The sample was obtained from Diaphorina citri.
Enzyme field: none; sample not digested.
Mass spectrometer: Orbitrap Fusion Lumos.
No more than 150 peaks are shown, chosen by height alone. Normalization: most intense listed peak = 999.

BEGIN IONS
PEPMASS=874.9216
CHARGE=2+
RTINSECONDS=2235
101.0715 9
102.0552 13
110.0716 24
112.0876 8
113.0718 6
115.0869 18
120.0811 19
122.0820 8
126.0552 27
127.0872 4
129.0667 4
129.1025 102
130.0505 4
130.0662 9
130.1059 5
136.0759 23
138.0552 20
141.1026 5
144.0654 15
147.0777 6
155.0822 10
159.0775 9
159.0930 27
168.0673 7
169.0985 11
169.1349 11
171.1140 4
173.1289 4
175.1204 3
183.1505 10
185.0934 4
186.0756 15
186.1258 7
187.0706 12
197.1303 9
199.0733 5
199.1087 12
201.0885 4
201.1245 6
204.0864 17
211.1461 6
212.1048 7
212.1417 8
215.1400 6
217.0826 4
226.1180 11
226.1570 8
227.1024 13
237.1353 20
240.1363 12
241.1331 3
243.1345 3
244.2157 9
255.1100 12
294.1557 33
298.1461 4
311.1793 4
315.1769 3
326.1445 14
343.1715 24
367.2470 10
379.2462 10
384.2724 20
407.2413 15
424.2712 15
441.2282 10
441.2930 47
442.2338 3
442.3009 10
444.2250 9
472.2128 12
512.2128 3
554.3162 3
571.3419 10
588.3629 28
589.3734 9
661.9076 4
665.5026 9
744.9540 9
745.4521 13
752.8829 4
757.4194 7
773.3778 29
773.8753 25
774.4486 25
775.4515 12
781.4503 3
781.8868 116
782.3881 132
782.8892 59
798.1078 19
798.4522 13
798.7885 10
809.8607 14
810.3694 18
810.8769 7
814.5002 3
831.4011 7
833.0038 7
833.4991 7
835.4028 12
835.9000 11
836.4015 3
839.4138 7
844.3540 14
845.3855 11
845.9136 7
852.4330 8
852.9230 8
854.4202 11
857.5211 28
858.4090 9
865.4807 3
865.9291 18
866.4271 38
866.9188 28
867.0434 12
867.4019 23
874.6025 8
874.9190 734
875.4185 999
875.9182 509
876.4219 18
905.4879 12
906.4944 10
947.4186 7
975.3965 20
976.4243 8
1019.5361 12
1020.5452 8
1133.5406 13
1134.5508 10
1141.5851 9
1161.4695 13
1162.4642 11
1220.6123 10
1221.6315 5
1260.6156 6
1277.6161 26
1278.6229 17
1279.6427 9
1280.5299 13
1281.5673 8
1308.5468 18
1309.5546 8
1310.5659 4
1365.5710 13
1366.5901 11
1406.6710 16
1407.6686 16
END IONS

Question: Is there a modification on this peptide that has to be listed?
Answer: Yes. Modification entry: amidation on the C-terminus.

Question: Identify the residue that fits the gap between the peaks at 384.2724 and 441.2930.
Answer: The gap comes to 57.0206. The residue that fits is glycine (G), residue mass 57.0215.

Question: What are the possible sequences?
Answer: ADREGSNNMWFGPRL-[Amidated]
Posterior probability: 0.99
Other possibilities: none

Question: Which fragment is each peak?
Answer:
mz,ion
384.2724,y3
441.2930,y4
588.3629,y5
774.4486,y6
905.4879,y7
1019.5361,y8
1220.6123,y10
1277.6161,y11
1406.6710,y12
781.8868,y13++
839.4138,y14++
187.0706,b2
343.1715,b3
472.2128,b4
844.3540,b8
975.3965,b9
1161.4695,b10
1308.5468,b11
1365.5710,b12
809.8607,b14++
367.2470,y3-NH3
424.2712,y4-NH3
571.3419,y5-NH3
757.4194,y6-NH3
1260.6156,y11-NH3
773.3778,y13-NH3++
326.1445,b3-NH3
512.2128,b5-NH3
159.0775,a2
315.1769,a3
865.9291,precursor-H2O++
874.9190,precursor++
102.0552,imm(E)
112.0876,imm(R-NH3)
120.0811,imm(F)
159.0930,imm(W)
442.3009,y4 isotope
773.8753,y13-NH3++ isotope
775.4515,y6 isotope
782.3881,y13++ isotope
782.8892,y13++ 2nd isotope
810.3694,b14++ isotope
810.8769,b14++ 2nd isotope
875.4185,precursor++ isotope
875.9182,precursor++ 2nd isotope
876.4219,precursor++ 3rd isotope
906.4944,y7 isotope
1020.5452,y8 isotope
1162.4642,b10 isotope
1278.6229,y11 isotope
1309.5546,b11 isotope
1310.5659,b11 2nd isotope
1407.6686,y12 isotope

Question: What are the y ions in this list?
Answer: y3, y4, y5, y6, y7, y8, y10, y11, y12, y13 and y14.

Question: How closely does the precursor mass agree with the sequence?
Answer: Theory gives m/z 874.9179; the error is then +4.2 ppm.